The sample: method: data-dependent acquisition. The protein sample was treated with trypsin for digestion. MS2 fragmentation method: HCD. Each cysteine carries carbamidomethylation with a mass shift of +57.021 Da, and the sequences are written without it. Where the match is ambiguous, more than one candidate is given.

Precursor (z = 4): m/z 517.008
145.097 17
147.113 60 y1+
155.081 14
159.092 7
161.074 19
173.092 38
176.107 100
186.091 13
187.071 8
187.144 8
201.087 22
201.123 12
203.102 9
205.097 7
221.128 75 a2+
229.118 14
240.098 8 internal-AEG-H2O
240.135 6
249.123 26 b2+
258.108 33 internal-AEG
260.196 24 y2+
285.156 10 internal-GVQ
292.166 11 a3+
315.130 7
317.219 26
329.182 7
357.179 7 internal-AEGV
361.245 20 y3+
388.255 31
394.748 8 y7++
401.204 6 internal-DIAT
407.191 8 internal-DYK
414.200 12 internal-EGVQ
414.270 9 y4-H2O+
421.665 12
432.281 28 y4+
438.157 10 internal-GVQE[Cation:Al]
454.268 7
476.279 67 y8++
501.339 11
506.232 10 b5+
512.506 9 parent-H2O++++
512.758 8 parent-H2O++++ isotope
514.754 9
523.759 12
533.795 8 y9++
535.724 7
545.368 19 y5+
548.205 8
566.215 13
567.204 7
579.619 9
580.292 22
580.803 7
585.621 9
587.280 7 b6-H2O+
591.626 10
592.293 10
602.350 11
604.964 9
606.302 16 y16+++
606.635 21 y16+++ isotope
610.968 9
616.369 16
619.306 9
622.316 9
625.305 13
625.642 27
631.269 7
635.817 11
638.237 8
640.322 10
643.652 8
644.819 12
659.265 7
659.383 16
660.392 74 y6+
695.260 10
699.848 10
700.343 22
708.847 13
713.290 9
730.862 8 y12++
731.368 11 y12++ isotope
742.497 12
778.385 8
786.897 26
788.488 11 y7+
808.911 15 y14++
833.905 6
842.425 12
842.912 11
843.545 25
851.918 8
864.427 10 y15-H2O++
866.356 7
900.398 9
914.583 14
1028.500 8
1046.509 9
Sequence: FTAEGVQEIDYKDIATLK with an aluminium ion in place of three protons (+23.958 Da) (unlocalised)
Confidence: 90%